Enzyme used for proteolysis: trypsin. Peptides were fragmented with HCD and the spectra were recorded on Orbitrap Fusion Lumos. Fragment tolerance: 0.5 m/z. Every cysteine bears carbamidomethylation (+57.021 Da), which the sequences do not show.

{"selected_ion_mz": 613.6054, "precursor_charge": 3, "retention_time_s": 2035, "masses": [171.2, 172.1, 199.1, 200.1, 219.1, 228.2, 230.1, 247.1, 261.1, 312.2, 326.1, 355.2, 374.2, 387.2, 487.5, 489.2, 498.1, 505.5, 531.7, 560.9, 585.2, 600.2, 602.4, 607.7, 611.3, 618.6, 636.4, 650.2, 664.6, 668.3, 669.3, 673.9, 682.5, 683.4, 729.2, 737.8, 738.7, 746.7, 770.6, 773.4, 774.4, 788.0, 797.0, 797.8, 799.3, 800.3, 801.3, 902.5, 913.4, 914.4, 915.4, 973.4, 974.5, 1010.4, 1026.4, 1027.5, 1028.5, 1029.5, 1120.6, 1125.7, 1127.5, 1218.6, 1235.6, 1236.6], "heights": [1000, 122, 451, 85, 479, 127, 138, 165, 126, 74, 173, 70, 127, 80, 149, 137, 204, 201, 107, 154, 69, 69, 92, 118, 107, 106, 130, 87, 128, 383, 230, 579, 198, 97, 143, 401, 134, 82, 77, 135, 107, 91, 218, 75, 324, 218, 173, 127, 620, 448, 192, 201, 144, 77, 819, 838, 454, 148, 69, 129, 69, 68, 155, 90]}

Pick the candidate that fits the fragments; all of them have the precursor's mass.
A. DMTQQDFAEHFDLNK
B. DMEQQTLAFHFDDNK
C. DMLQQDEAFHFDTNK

A
In terms of matched b and y ions, the counts are 18 for A, 4 for B and 4 for C.

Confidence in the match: 0.99
Matched peaks: 219.1 is a2+, 797.0 is y13++, 498.1 is y12+++, 973.4 is y8+, 682.5 is y11++, 247.1 is b2+, 1235.6 is y10+, 560.9 is y9++, 487.5 is y8++, 974.5 is y8+ iso1, 489.2 is y4+, 773.4 is y6+, 636.4 is y5+, 374.2 is y3+, 902.5 is y7+, 261.1 is y2+, 607.7 is precursor-H2O+++, 531.7 is y13+++, 618.6 is y10++, 602.4 is b10++, 788.0 is y13-H2O++, 1236.6 is y10+ iso1, 746.7 is y12++, 387.2 is y6++, 1120.6 is y9+, 1218.6 is y10-NH3+